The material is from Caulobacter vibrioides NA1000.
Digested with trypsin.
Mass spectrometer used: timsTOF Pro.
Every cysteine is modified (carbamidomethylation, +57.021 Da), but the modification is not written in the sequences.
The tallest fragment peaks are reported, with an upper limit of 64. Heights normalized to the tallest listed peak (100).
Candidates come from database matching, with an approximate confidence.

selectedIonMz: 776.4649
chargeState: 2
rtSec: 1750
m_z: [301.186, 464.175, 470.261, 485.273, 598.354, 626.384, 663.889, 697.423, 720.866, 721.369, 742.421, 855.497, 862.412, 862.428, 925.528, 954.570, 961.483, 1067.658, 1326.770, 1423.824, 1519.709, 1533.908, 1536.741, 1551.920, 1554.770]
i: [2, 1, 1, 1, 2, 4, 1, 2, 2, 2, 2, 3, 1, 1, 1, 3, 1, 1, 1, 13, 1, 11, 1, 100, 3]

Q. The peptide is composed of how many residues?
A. Residue count: 15.

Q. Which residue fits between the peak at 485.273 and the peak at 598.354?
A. A difference of 113.081 is observed; it matches leucine or isoleucine (L/I), residue mass 113.084.

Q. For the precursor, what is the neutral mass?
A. Taking the proton mass 1.00728 off the m/z and then multiplying by 2 gives 1550.915 Da.

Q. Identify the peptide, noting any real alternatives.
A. KPTGTLVLDAVRPGK 99%

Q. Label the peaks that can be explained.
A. {"301.186": "y3 +PGK", "742.421": "y7", "855.497": "y8 +L", "954.570": "y9 +V", "1067.658": "y10 +L", "1326.770": "y13 +TGT", "663.889": "y13++", "1423.824": "y14 +P", "485.273": "b5", "598.354": "b6 +L", "697.423": "b7 +V", "925.528": "b9 +LD", "1551.920": "precursor", "470.261": "internal-PTGTL"}